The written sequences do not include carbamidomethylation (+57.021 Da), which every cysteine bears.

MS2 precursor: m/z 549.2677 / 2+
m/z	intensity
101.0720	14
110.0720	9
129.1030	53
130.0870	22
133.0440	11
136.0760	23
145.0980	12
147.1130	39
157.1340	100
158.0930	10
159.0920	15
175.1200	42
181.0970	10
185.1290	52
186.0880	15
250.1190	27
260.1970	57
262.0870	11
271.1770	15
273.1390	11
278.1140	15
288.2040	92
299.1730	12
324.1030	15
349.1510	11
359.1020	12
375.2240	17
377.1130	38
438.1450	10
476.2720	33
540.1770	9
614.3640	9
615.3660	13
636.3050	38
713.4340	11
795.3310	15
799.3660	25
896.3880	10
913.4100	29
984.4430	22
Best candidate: LANYCTDLK
Certainty: 99%
Elemental formula: C47H76N12O16S
Monoisotopic mass: 1096.5223 Da
Precursor mass error: -1.3 ppm
Cleavages seen: 8 of 8
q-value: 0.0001
Source protein: 60S ribosome subunit biogenesis protein NIP7 (NCU00105, Q7RYM3)
Position in protein: 16-24
Neutral mass: 1096.521 Da
Stretches of unproven order: none
Fragment ions:
  129.1030 y1-H2O
  130.0870 y1-NH3
  133.0440 immonium C(cam)
  136.0760 immonium Y
  147.1130 y1
  157.1340 a2
  158.0930 AN-CO internal
  185.1290 b2
  186.0880 AN internal
  250.1190 NY-CO internal
  260.1970 y2
  262.0870 CT internal
  271.1770 a3
  278.1140 NY internal
  299.1730 b3
  324.1030 YC internal
  349.1510 ANY internal
  359.1020 CTD-H2O internal
  375.2240 y3
  377.1130 CTD internal
  438.1450 NYC internal
  476.2720 y4
  540.1770 YCTD internal
  636.3050 y5
  799.3660 y6
  896.3880 y7-NH3
  913.4100 y7
  984.4430 y8

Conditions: Biological source: Neurospora crassa. Recorded for this sample: strain: FGSC 2489; genotype: wild type; medium: Vogel's salts, pre-grown on 2% sucrose; treatment: D-xylose; dose: 2 mM; time: 2 minute. Digestion enzyme: trypsin. Instrument of acquisition: Q Exactive.